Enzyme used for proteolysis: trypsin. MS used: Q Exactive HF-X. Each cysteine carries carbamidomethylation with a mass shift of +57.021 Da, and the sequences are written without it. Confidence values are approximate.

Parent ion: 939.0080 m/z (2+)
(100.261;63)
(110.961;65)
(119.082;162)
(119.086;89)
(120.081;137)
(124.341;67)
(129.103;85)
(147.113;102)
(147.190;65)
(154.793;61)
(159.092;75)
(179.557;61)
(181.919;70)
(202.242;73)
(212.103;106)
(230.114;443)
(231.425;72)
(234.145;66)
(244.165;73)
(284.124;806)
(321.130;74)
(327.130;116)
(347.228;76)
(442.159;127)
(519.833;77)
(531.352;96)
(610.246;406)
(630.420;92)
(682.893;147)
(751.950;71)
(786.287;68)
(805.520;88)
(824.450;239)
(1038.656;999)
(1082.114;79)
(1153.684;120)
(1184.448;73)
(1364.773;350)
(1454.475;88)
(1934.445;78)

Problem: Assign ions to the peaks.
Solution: y1-H2O (129.10), y1 (147.11), b2-H2O (212.10), b2 (230.11), y2 (234.15), PAD internal (284.12), DPN internal (327.13), y3 (347.23), DPND internal (442.16), y10 2+ (519.83), y5 (531.35), PADPND internal (610.25), y6 (630.42), y13 2+ (682.89), y16 2+ (824.45), y10 (1038.66), y11 (1153.68), y13 (1364.77)

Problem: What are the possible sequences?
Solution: TQPADPNDPPTIVAILSK (99%)

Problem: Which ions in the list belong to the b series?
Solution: b2.